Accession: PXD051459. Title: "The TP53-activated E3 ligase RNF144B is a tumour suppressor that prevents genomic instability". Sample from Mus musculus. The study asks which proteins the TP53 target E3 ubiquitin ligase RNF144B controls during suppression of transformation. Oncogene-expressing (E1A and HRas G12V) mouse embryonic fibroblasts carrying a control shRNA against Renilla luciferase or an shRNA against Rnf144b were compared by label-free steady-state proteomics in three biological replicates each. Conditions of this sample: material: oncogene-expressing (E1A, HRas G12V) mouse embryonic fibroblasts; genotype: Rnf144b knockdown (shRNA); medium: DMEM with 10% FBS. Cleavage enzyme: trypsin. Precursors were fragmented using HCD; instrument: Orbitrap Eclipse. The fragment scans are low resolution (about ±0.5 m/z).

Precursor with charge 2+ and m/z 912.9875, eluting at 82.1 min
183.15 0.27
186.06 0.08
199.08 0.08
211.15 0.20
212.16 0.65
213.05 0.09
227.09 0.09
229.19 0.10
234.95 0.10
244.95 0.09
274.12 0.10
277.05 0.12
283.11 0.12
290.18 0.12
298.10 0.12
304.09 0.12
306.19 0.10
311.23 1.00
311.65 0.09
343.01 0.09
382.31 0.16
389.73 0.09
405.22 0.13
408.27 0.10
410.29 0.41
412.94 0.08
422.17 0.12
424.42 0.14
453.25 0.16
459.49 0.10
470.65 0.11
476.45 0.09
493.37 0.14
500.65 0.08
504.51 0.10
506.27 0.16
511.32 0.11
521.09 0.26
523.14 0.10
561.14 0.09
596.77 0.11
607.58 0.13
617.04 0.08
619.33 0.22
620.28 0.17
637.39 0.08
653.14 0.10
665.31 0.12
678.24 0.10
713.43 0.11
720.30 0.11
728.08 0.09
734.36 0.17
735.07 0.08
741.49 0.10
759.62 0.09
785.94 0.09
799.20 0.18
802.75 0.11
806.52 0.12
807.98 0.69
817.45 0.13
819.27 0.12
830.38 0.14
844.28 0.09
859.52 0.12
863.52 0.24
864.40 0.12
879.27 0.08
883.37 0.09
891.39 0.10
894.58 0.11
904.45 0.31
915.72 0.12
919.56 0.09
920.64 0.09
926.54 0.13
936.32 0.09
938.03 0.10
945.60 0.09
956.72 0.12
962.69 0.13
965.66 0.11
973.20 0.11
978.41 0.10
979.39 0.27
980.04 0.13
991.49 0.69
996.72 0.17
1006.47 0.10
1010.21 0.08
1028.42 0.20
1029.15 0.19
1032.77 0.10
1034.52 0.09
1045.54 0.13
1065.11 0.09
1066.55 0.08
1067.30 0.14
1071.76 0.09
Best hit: PLPNVVTLQEDITTER - 0.99
Chemical formula: C79H133N21O28
Mass error: -1.3 ppm
Intensity explained: 25%
Backbone bonds with an ion: 8 of 15
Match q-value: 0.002
Source protein: pre-rRNA 2'-O-ribose RNA methyltransferase FTSJ3 (Ftsj3, Q9DBE9)
Residues: 82-97
Peak assignments:
m/z 183.15: a(2)
m/z 211.15: b(2)
m/z 290.18: b(3)-18
m/z 304.09: y(2)
m/z 405.22: y(3) or b(4)-17
m/z 422.17: b(4)
m/z 506.27: y(4)
m/z 619.33: y(5)
m/z 734.36: y(6)
m/z 807.98: y(14)^2
m/z 817.45: b(8)-17
m/z 863.52: y(7)
m/z 864.40: y(7)+i
m/z 904.45: precursor-18^2
m/z 991.49: y(8)